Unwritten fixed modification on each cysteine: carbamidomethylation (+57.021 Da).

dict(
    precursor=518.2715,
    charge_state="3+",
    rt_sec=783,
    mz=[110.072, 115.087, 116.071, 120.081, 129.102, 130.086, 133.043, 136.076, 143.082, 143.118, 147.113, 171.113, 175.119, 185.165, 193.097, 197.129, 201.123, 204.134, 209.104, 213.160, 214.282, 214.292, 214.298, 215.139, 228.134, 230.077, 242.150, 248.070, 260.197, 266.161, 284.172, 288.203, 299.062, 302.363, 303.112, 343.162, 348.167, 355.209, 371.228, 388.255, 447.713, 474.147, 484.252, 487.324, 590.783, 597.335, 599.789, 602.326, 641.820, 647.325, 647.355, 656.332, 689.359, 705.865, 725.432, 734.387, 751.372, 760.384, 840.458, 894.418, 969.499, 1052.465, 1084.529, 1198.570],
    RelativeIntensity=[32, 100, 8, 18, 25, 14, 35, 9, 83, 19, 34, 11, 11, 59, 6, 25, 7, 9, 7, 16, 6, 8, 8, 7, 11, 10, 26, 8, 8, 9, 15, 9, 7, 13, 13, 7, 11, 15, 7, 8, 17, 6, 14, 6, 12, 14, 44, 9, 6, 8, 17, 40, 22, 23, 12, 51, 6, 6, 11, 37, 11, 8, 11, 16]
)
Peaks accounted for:
y1: 147.113
y2: 284.172
y3: 355.209
y4: 484.252
y5: 597.335
y6: 725.432
y7: 840.458
y8: 969.499
y9: 1084.529
y10: 1198.570
y10++: 599.789
y11++: 656.332
y12++: 705.865
b2: 143.082
b3: 242.150
y1-H2O: 129.102
y1-NH3: 130.086
y2-H2O: 266.161
y10-H2O++: 590.783
y11-H2O++: 647.325
a2: 115.087
int(AV-CO): 143.118
int(AV): 171.113
int(VI-CO): 185.165
int(AH): 209.104
int(VI): 213.160
int(IN): 228.134
int(ND): 230.077
int(IND): 343.162
int(KIE): 371.228
int(NDED): 474.147
immonium H: 110.072
Matches: {"AAVINDEDKIEAHK": "99%"}
Mods: none; Elemental formula: C66H109N19O24; Bond coverage: 12 of 13

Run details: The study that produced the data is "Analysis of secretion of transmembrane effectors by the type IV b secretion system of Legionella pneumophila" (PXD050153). Sample species: Legionella pneumophila. Digestion of the proteins employed trypsin. For these measurements the instrument was Q Exactive and fragmentation was done by HCD.